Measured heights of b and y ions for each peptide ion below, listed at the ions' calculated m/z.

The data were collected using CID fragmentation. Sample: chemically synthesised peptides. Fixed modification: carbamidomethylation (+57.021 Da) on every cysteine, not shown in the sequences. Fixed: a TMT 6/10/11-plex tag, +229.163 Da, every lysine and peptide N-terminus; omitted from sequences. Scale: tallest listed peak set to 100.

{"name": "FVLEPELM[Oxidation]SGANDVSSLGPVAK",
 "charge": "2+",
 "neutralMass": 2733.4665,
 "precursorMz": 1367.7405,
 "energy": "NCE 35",
 "mz_values": [447.31, 476.31, 589.39, 643.43, 700.46, 718.43, 813.54, 815.49, 900.57, 944.53, 987.60, 1009.03, 1057.61, 1086.67, 1201.70, 1204.65, 1291.68, 1315.74, 1386.78, 1419.74, 1443.80, 1530.83, 1533.78, 1648.81, 1677.87, 1747.88, 1790.95, 1834.91],
 "intensity_values": [9, 23, 29, 20, 49, 100, 11, 6, 17, 20, 29, 6, 17, 40, 9, 6, 6, 11, 3, 3, 9, 11, 3, 14, 6, 9, 3, 3],
 "ann": ["y2", "b2", "b3", "y4", "y5", "b4", "y6", "b5", "y7", "b6", "y8", "y18 2+", "b7", "y9", "y10", "b8", "b9", "y11", "y12", "b11", "y13", "y14", "b12", "b13", "y15", "b14", "y16", "b15"]}

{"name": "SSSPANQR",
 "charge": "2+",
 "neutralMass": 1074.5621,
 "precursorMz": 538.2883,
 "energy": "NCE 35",
 "mz_values": [175.12, 293.16, 303.18, 317.20, 380.19, 404.23, 417.22, 488.26, 491.27, 585.31, 588.32, 659.36, 672.34, 759.37, 773.40, 901.46],
 "intensity_values": [27, 1, 16, 29, 4, 25, 3, 3, 100, 45, 1, 89, 28, 44, 65, 42],
 "ann": ["y1", "y5 2+", "y2", "b1", "y7 2+", "b2", "y3", "y4", "b3", "y5", "b4", "b5", "y6", "y7", "b6", "b7"]}

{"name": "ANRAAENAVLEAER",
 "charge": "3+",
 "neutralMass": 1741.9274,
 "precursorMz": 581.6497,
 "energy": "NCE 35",
 "mz_values": [175.12, 252.62, 286.18, 301.21, 321.70, 357.22, 358.70, 375.20, 415.25, 421.74, 451.24, 478.76, 504.24, 514.28, 515.76, 551.28, 563.81, 571.35, 617.33, 620.35, 642.39, 684.88, 713.43, 716.39, 720.39, 721.87, 784.92, 787.43, 842.47, 901.47, 1027.55, 1030.52, 1101.55, 1126.62, 1172.59],
 "intensity_values": [8, 1, 6, 2, 1, 5, 1, 26, 3, 22, 2, 15, 9, 16, 4, 6, 20, 6, 26, 21, 1, 100, 4, 14, 40, 13, 58, 13, 2, 12, 3, 1, 1, 3, 2],
 "ann": ["y1", "y4 2+", "b3 2+", "b1", "b4 2+", "b5 2+", "y6 2+", "y3", "b2", "b6 2+", "y8 2+", "b7 2+", "y4", "b8 2+", "y9 2+", "y10 2+", "b9 2+", "b3", "y5", "b10 2+", "b4", "b11 2+", "b5", "y6", "b12 2+", "y13 2+", "b13 2+", "y7", "b6", "y8", "b8", "y9", "y10", "b9", "y11"]}

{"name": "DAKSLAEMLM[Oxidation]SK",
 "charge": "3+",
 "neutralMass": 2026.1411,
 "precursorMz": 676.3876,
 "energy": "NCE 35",
 "mz_values": [345.20, 362.22, 376.28, 387.25, 416.23, 427.74, 430.77, 463.31, 487.31, 522.83, 527.78, 584.32, 587.35, 610.34, 627.84, 652.87, 709.41, 723.43, 773.49, 782.93, 806.46, 826.44, 841.98, 854.47, 973.61, 983.51, 1044.65, 1054.55, 1167.63, 1173.69, 1304.73, 1417.81],
 "intensity_values": [12, 3, 18, 3, 5, 2, 7, 38, 23, 38, 1, 1, 57, 29, 4, 93, 100, 14, 3, 34, 4, 11, 17, 12, 1, 5, 2, 5, 1, 4, 2, 1],
 "ann": ["b1", "y4 2+", "y1", "b3 2+", "b2", "y5 2+", "b4 2+", "y2", "b5 2+", "b6 2+", "y7 2+", "y8 2+", "b7 2+", "y3", "y9 2+", "b8 2+", "b9 2+", "y4", "b3", "b10 2+", "y10 2+", "b11 2+", "y11 2+", "y5", "b5", "y6", "b6", "y7", "y8", "b7", "b8", "b9"]}

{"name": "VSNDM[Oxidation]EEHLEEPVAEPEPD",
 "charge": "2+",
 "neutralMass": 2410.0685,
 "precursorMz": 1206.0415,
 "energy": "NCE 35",
 "mz_values": [416.27, 457.19, 530.31, 586.24, 645.34, 650.81, 657.27, 715.33, 745.84, 779.85, 792.38, 828.37, 853.39, 877.91, 883.87, 913.43, 921.42, 941.39, 977.95, 982.44, 1026.48, 1041.93, 1050.46, 1091.00, 1111.48, 1139.52, 1187.52, 1224.56, 1300.60, 1361.62, 1429.65, 1490.66, 1558.69, 1655.74, 1754.81, 1766.74, 1825.85, 1954.89],
 "intensity_values": [1, 14, 1, 4, 18, 7, 3, 12, 2, 44, 2, 14, 27, 29, 1, 31, 8, 2, 100, 6, 63, 1, 14, 79, 4, 32, 20, 1, 15, 5, 19, 2, 56, 2, 15, 5, 12, 26],
 "ann": ["b2", "y4", "b3", "y5", "b4", "b9 2+", "y6", "b10 2+", "y13 2+", "b11 2+", "b5", "b12 2+", "y8", "b13 2+", "y15 2+", "b14 2+", "b6", "y16 2+", "b15 2+", "y9", "b16 2+", "y18 2+", "b7", "b17 2+", "y10", "b18 2+", "b8", "y11", "b9", "y12", "b10", "y13", "b11", "b12", "b13", "y15", "b14", "b15"]}

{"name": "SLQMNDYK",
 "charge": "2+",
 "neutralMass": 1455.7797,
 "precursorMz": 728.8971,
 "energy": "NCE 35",
 "mz_values": [317.20, 376.28, 430.29, 539.34, 558.34, 654.37, 689.39, 768.41, 803.43, 899.45, 918.46, 1027.51, 1081.52, 1140.59],
 "intensity_values": [8, 9, 9, 99, 19, 9, 9, 13, 7, 18, 100, 11, 8, 10],
 "ann": ["b1", "y1", "b2", "y2", "b3", "y3", "b4", "y4", "b5", "y5", "b6", "y6", "b7", "y7"]}